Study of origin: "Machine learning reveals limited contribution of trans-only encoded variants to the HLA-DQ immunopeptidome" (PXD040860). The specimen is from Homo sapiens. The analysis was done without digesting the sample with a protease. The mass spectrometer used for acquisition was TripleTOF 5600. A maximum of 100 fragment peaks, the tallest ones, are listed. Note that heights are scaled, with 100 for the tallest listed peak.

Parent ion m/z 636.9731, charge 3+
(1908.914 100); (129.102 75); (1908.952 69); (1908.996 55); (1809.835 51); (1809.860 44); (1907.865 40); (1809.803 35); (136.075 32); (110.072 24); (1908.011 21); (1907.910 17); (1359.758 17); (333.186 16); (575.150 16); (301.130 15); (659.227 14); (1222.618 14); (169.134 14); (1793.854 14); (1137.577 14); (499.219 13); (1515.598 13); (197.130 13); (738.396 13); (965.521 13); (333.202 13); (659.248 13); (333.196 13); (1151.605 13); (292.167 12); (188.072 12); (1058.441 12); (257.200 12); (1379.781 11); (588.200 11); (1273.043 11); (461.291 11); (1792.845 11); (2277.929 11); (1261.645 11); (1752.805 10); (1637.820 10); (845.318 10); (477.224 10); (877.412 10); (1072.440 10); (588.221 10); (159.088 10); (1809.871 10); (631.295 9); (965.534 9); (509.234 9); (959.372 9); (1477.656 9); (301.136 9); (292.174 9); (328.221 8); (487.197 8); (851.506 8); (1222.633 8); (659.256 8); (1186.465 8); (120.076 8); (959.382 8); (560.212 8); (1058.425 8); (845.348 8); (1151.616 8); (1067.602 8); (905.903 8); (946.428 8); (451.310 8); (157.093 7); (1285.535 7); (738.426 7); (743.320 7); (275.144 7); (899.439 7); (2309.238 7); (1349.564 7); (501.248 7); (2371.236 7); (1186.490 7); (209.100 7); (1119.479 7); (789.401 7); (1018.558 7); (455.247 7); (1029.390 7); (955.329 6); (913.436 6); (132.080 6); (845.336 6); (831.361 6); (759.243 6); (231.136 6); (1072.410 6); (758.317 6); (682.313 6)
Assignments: y2 333.196; y3 461.291; y5 738.396; y6 851.506; y7 965.521; y8 1151.605; y9 1222.633; y12 1637.820; y13 1752.805; y14 1809.835; b2 157.093; b7 758.317; b9 1058.425; b11 1285.535; y14-NH3 1792.845; a2 129.102; p-NH3^3+ 631.295; p 1908.914; internal DYHA 487.197; internal HAWN 509.234; imm. H 110.072; imm. Y 136.075; y14-NH3 13C 1793.854
Hits:
- VGDDYHAWNINYKKW | 99%
Modified residues: none
Elemental formula: C90H121N23O24
Monoisotopic mass: 1907.8955 Da
Error: +1.0 ppm
Source protein: Voltage-gated hydrogen channel 1 (HVCN1, Q96D96)
Species: Homo sapiens
Measured neutral mass: 1907.897 Da
Order taken from the database: D4-H6, K14-W15